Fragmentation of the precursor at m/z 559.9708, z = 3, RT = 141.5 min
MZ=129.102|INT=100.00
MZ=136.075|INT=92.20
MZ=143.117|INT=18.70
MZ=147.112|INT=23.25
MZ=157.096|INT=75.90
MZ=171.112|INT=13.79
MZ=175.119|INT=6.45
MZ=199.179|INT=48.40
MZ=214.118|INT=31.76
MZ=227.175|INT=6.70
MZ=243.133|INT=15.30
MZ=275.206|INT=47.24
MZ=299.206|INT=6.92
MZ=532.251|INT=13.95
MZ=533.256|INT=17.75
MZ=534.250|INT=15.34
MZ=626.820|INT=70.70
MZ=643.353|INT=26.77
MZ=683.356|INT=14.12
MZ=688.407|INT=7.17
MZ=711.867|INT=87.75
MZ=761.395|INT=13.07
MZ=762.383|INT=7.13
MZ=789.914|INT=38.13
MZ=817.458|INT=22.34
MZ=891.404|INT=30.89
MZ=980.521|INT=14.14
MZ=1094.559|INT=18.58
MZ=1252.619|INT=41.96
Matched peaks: [(129.102, "a2"), (136.075, "imm(Y)"), (143.117, "internal GL-CO"), (147.112, "y1"), (157.096, "b2"), (171.112, "internal GL"), (214.118, "internal GVG"), (275.206, "y2"), (626.820, "y10++"), (683.356, "y11++"), (688.407, "y5"), (711.867, "y12++"), (761.395, "y13++"), (789.914, "y14++"), (817.458, "y6"), (980.521, "y7"), (1094.559, "y8"), (1252.619, "y10")]
Putative peptide: VGVGLGTNYEQWVKK (prob. 99%)
Mods: none
Elemental formula: C77H120N20O22
Calculated monoisotopic mass: 1676.8886 Da
Error: +1.2 ppm
Share of listed intensity explained: 79%
Bonds covered: 11 of 14
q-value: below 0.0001
Protein: Periplasmic cystine-binding protein (fliY, Q88RA6)
Position in protein: 151-165
Species: Pseudomonas putida
Measured neutral mass: 1676.891 Da
Stretches of unproven order: G6-T7, Q11-V13

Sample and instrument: Origin (species): Pseudomonas putida KT2440. Recorded for this sample: strain: PaW85 (KT2440 isogenic); material: whole cells; genotype: rluA deletion; medium: M9 glucose + casamino acids; time: mid-log phase. enzyme=trypsin. Acquired on LTQ Orbitrap XL.